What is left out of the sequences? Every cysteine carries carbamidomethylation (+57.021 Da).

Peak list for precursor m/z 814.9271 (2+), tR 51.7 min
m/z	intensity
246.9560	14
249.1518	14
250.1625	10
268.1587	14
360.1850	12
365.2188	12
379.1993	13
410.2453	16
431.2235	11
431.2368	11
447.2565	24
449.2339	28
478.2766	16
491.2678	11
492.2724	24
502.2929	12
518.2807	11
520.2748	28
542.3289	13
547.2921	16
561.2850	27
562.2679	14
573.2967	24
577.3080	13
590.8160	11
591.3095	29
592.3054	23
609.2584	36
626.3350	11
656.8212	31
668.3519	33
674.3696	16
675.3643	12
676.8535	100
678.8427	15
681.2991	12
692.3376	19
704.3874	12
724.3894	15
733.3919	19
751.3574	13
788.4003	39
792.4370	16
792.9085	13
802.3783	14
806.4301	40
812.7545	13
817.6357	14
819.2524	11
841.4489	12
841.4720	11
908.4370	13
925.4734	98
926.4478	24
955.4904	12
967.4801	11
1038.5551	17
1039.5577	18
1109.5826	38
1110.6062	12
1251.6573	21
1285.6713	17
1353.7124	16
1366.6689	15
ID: YLTAAAIHNLDEAVK 0.70 or YLTAAALHNLDEAVK 0.30
The I/L forms fit the peaks equally well.
Peak assignments (best match):
y(13)++ 676.8535
y(8)+ 925.4734
precursor-NH3++ 806.4301
y(7)+ 788.4003
y(10)+ 1109.5826
y(13)-NH3++ 668.3519
b(12)++ 656.8212
b(6)+ 591.3095
b(5)+ 520.2748
b(4)+ 449.2339
y(5)+ 561.2850
b(6)-H2O+ 573.2967
b(11)++ 592.3054
y(12)+ 1251.6573
y(14)++ 733.3919
b(13)++ 692.3376
y(9)+ 13C 1039.5577
y(9)+ 1038.5551
internal-IHNL 478.2766
y(6)+ 674.3696
y(14)-H2O++ 724.3894
b(13)-NH3+ 1366.6689
y(8)-NH3+ 908.4370
b(9)+ 955.4904
b(3)-H2O+ 360.1850
b(7)+ 704.3874
b(8)+ 841.4489
y(12)++ 626.3350
y(11)++ 590.8160
b(4)-H2O+ 431.2235

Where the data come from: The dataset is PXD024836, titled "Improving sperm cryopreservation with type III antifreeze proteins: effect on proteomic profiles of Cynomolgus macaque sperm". Sample conditions: organism: Macaca fascicularis; material: sperm. Enzyme used for proteolysis: trypsin. MS used: timsTOF Pro.